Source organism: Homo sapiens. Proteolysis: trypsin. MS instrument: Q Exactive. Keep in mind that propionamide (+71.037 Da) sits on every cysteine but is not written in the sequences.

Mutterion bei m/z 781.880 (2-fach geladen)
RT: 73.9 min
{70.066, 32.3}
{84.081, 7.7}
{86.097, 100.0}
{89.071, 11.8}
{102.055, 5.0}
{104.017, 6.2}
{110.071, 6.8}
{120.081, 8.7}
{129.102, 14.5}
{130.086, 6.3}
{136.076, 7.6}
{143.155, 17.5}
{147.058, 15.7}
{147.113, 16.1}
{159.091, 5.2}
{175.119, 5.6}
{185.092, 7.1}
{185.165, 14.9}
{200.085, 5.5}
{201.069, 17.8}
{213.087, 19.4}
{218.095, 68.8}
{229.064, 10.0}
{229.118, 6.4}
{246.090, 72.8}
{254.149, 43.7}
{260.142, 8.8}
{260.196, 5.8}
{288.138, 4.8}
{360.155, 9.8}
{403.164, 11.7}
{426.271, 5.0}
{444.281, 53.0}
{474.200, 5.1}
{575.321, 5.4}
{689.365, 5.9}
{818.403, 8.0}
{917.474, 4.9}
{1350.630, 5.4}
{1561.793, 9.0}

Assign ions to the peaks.
147.11 (y1 +K), 260.20 (y2 +L), 444.28 (y4 +PS), 575.32 (y5 +M), 689.37 (y6 +N), 818.40 (y7 +E), 917.47 (y8 +V), 246.09 (b2 +AC), 474.20 (b4 +LD), 129.10 (y1-H2O), 130.09 (y1-NH3), 426.27 (y4-H2O), 218.10 (a2), 185.09 (PS internal), 229.12 (LD internal), 260.14 (CL-CO internal), 288.14 (CL internal), 403.16 (CLD internal), 70.07 (imm. P), 84.08 (imm. K-NH3), 86.10 (imm. L/I), 102.06 (imm. E)

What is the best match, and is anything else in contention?
ACLDTAVENMPSLK (high)

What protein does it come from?
Fatty acid synthase (FASN, P49327), residues 1226 to 1239.

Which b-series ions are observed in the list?
b2 and b4.

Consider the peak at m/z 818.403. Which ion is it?
m/z 818.403 is identified as y7, representing the last 7 residues (ENMPSLK), charge 1+.

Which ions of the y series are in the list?
y1, y2, y4, y5, y6, y7 and y8.